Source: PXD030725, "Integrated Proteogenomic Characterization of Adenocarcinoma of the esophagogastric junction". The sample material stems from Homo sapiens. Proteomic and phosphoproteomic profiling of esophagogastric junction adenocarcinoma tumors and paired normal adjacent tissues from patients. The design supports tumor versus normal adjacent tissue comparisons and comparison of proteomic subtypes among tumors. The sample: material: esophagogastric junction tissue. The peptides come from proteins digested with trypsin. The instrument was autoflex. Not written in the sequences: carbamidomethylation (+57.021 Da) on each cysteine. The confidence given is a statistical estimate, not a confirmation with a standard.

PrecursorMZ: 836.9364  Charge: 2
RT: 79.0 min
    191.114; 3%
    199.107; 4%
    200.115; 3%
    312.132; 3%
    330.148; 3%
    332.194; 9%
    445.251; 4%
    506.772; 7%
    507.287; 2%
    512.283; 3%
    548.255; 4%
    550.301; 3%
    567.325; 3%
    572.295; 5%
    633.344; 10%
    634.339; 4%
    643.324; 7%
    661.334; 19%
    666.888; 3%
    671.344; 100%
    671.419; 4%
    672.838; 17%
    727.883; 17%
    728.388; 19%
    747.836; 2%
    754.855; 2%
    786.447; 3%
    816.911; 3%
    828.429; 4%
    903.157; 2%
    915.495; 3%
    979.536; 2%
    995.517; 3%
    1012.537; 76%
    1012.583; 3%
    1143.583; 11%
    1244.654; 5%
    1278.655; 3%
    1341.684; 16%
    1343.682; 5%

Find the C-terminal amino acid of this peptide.
Arginine [R].

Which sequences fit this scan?
  AFLPTMPEDLLAQAR (almost certain, 99%)

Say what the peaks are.
445.25 (y4), 671.42 (y6 +LL), 786.45 (y7 +D), 915.50 (y8 +E), 1012.54 (y9 +P), 506.77 (y9²⁺), 1143.58 (y10 +M), 572.30 (y10²⁺), 1341.68 (y12 +PT), 671.34 (y12²⁺), 727.88 (y13²⁺ +L), 332.19 (b3 +AFL), 661.33 (b6 +PTM), 995.52 (y9-NH3), 512.28 (b5-H2O), 643.32 (b6-H2O), 191.11 (a2), 633.34 (a6), 828.43 (parent-NH3²⁺), 199.11 (int PT), 330.15 (int PTM), 728.39 (y13²⁺ isotope)

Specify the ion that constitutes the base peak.
m/z 671.344 represents y12²⁺, namely the last 12 residues (PTMPEDLLAQAR), charge 2+.

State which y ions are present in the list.
y4, y6, y7, y8, y9, y10, y12 and y13.

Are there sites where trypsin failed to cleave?
Count: 0.

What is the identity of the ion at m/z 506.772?
The ion at m/z 506.772 is y9²⁺, corresponding to the last 9 residues (PEDLLAQAR), charge 2+.